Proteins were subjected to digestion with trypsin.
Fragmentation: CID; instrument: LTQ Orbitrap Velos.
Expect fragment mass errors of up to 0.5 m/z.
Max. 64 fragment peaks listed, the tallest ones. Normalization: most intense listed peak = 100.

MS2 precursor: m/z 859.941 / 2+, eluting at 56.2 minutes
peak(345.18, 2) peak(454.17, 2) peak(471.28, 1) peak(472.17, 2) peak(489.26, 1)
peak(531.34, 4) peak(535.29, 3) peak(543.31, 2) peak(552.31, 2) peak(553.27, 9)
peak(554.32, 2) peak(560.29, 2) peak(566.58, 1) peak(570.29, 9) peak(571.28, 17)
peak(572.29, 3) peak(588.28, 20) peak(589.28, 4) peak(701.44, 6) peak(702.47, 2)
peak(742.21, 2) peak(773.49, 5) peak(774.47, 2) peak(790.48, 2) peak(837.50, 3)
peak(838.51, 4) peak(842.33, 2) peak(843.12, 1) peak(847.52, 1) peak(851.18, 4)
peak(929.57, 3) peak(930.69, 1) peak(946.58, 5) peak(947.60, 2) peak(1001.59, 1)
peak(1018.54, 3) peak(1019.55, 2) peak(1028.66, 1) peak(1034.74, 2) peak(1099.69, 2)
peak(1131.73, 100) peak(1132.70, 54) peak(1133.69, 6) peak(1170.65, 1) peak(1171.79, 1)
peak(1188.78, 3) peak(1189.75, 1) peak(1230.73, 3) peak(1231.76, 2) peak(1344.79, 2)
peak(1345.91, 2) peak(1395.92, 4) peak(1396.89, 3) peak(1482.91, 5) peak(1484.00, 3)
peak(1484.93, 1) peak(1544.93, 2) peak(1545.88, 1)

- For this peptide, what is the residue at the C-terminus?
  Arginine, R.

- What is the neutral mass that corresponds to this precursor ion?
  1717.867 Da, the result of (m/z minus 1.00728) times 2.

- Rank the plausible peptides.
  SGTENVPGIYGLGEAVR - very strong, 99%

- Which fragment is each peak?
    531.34 y5+
  701.44 y7+
  1034.74 y10+
  1131.73 y11+
  1230.73 y12+
  588.28 b6+
  1018.54 b10+
  1188.78 b12+
  472.17 b5-NH3+
  570.29 b6-H2O+
  571.28 b6-NH3+
  837.50 b9-H2O+
  838.51 b9-NH3+
  1170.65 b12-H2O+
  851.18 precursor-H2O++
  572.29 b6-NH3+ iso1
  589.28 b6+ iso1
  702.47 y7+ iso1
  1019.55 b10+ iso1
  1132.70 y11+ iso1
  1189.75 b12+ iso1
  1231.76 y12+ iso1

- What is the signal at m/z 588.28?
  The peak at m/z 588.28 is the ion b6+, which here means the first 6 residues (SGTENV), charge 1+.

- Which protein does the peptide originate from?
  Cysteine desulfurase (iscS1, Q189U9), residues 236 to 252.

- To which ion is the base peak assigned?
  m/z 1131.73 is identified as y11+, representing the last 11 residues (PGIYGLGEAVR), charge 1+.